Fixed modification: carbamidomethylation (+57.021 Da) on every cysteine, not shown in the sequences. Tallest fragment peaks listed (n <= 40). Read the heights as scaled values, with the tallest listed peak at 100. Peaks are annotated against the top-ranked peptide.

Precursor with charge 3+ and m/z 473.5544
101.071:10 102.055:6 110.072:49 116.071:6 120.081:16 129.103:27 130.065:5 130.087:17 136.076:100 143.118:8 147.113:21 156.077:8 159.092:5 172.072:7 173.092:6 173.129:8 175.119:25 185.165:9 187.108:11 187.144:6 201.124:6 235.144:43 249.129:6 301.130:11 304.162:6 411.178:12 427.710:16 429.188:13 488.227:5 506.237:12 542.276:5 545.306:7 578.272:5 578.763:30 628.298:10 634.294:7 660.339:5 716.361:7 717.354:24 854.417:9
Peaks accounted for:
ion	m/z
y1+ +R	175.119
y5+	545.306
y6+ +N(deam)	660.339
y7+ +G	717.354
y8+ +H	854.417
y8++	427.710
y11++ +GNM	578.763
y12++ +V	628.298
a2+	235.144
int GN	172.072
imm. E	102.055
imm. H	110.072
imm. Y	136.076
Sequences that fit: {"YVGNMHGN(deam)EALGR": "very strong"}
Chemical formula: C59H91N19O20S
Calculated mass: 1417.6408 Da
Share of listed intensity explained: 56%
Bond coverage: 7 of 12
From protein: Carboxypeptidase N catalytic chain (CPN1, P15169)
Neutral mass: 1417.641 Da
Order not fixed by the main ion series: G3-M5, E9-G12

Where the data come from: Organism: Homo sapiens. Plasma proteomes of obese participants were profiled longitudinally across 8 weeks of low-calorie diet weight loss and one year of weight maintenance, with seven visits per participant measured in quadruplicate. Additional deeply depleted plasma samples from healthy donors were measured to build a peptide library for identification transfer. Experimental condition: material: blood plasma. Digestion: trypsin. Fragmentation type: HCD.